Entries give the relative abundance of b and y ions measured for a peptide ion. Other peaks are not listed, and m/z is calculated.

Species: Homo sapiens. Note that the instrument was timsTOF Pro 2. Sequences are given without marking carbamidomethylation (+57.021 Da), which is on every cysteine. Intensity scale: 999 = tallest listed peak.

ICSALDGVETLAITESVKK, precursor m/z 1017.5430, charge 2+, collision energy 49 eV
(432.191,403)[b4]  (545.275,999)[b5]  (590.351,508)[y5]  (804.483,350)[y7]  (816.392,175)[b8]
(945.435,421)[b9]  (988.604,421)[y9]  (1089.651,596)[y10]  (1218.694,350)[y11]  (1374.784,859)[y13]
(1489.811,228)[y14]  (1602.895,648)[y15]

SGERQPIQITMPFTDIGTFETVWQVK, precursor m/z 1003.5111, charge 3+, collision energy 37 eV
(505.275,316)[b9(2+)]  (555.799,999)[b10(2+)]  (558.263,430)[b5]  (560.319,493)[y4]  (621.319,329)[b11(2+)]
(669.845,417)[b12(2+)]  (760.435,645)[y6]  (762.391,139)[y13(2+)]  (851.417,948)[b15(2+)]  (884.451,316)[y15(2+)]
(889.478,266)[y7]  (896.458,164)[b8]  (907.959,696)[b16(2+)]  (986.993,443)[b18(2+)]  (1000.495,139)[y17(2+)]
(1009.543,594)[b9]  (1036.546,670)[y8]  (1110.590,480)[b10]  (1125.049,278)[b20(2+)]  (1175.573,316)[b21(2+)]
(1177.609,152)[y20(2+)]  (1194.615,126)[y10]  (1225.107,557)[b22(2+)]  (1241.631,455)[b11]  (1307.699,126)[y11]
(1422.726,759)[y12]  (1523.774,468)[y13]

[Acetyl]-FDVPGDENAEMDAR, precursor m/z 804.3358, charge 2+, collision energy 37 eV
(246.156,438)[y2]  (361.183,789)[y3]  (621.266,701)[y5]  (935.389,999)[y8]  (1362.515,701)[b12]

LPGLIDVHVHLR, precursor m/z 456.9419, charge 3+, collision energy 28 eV
(268.166,202)[b3]  (288.203,276)[y2]  (331.198,194)[y5(2+)]  (380.732,202)[y6(2+)]  (381.250,271)[b4]
(425.262,754)[y3]  (438.246,116)[y7(2+)]  (494.788,344)[y8(2+)]  (524.330,534)[y4]  (551.330,293)[y9(2+)]
(579.841,207)[y10(2+)]  (628.367,86)[y11(2+)]  (661.389,999)[y5]  (760.458,134)[y6]  (875.485,323)[y7]
(988.569,263)[y8]  (1158.674,319)[y10]

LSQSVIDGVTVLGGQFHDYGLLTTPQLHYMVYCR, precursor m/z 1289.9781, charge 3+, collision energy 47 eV
(498.213,311)[y3]  (628.366,999)[b6]  (683.823,500)[y10(2+)]  (734.347,910)[y11(2+)]  (743.393,621)[b7]
(800.415,311)[b8]  (899.483,333)[b9]  (1271.604,133)[y20(2+)]  (1300.174,155)[b25(2+)]  (1328.625,633)[y22(2+)]
(1434.702,122)[y24(2+)]  (1467.687,300)[y11]  (1485.225,278)[y25(2+)]  (1563.270,389)[y27(2+)]  (1570.806,244)[b29(2+)]
(1681.819,111)[y13]

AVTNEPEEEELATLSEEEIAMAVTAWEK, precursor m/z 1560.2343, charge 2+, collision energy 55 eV
(386.203,98)[b4]  (462.235,470)[y3]  (515.246,999)[b5]  (533.272,764)[y4]  (612.299,343)[b6]
(634.320,264)[y5]  (733.388,598)[y6]  (804.425,127)[y7]  (935.466,235)[y8]  (1006.503,411)[y9]
(1119.587,196)[y10]  (1312.590,940)[b12]  (1377.672,108)[y12]  (1413.638,245)[b13]  (1506.714,118)[y13]
(1526.722,343)[b14]  (1593.746,323)[y14]

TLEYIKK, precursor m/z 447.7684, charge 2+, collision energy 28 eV
(215.139,999)[b2]  (275.208,923)[y2]  (388.292,443)[y3]  (551.355,885)[y4]  (680.398,797)[y5]

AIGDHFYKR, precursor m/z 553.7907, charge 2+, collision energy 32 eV
(303.214,262)[y2]  (357.177,186)[b4]  (466.277,838)[y3]  (494.236,85)[b5]  (613.346,999)[y4]
(641.304,466)[b6]  (750.405,728)[y5]  (865.432,93)[y6]  (922.453,610)[y7]  (1035.537,262)[y8]

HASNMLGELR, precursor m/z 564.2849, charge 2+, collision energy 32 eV
(209.103,500)[b2]  (288.203,782)[y2]  (410.178,119)[b4]  (417.246,119)[y3]  (474.267,315)[y4]
(541.219,695)[b5]  (587.351,966)[y5]  (654.303,684)[b6]  (711.324,456)[b7]  (718.392,543)[y6]
(832.435,358)[y7]  (840.367,739)[b8]  (919.467,999)[y8]  (953.451,304)[b9]  (990.504,630)[y9]

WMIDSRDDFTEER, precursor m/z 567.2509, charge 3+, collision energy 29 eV
(304.162,236)[y2]  (433.204,80)[y3]  (534.241,142)[y8(2+)]  (534.252,91)[y4]  (577.757,999)[y9(2+)]
(633.270,138)[b5]  (635.271,182)[y10(2+)]  (681.320,105)[y5]  (691.813,338)[y11(2+)]  (757.333,138)[y12(2+)]
(796.347,145)[y6]

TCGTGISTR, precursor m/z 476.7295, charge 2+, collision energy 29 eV
(262.086,112)[b2]  (276.167,83)[y2]  (363.199,413)[y3]  (476.283,40)[y4]  (533.304,397)[y5]
(634.352,66)[y6]  (691.373,999)[y7]  (851.404,162)[y8]

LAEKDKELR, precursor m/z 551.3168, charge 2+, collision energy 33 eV
(417.246,300)[y3]  (442.266,233)[b4]  (545.341,999)[y4]  (557.293,273)[b5]  (660.367,376)[y5]

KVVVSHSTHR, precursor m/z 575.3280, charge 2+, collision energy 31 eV
(327.239,274)[b3]  (413.226,548)[y3]  (426.307,783)[b4]  (500.258,401)[y4]  (637.316,333)[y5]
(650.398,98)[b6]  (724.349,999)[y6]  (823.417,118)[y7]  (922.485,529)[y8]  (1021.554,431)[y9]

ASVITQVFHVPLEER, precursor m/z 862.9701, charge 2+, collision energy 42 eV
(304.162,137)[y2]  (371.229,78)[b4]  (472.277,72)[b5]  (546.288,209)[y4]  (600.335,307)[b6]
(643.341,999)[y5]  (699.404,131)[b7]  (742.409,163)[y6]  (846.472,255)[b8]  (879.468,411)[y7]
(983.531,157)[b9]  (1026.537,294)[y8]  (1082.599,242)[b10]  (1125.605,196)[y9]  (1253.664,183)[y10]
(1354.711,255)[y11]  (1421.779,150)[b13]  (1467.795,353)[y12]